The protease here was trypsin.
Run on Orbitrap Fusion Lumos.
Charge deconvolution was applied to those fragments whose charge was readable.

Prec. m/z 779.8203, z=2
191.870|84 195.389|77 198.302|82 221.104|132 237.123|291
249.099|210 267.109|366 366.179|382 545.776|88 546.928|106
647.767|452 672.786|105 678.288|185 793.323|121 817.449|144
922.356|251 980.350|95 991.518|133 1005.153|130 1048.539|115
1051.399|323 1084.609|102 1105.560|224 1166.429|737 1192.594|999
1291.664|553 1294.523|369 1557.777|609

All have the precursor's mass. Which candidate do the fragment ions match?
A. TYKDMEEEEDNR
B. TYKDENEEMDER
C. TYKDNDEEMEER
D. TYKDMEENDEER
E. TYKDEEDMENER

TYKDEEDMENER, option E. Matched fragment ions of the b and y series: 4 for A, 5 for B, 4 for C, 4 for D and 7 for E.

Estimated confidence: 0.99
Peak assignments:
- 678.288: y5
- 793.323: y6
- 922.356: y7
- 1051.399: y8
- 1166.429: y9
- 1294.523: y10
- 647.767: y10++
- 237.123: a2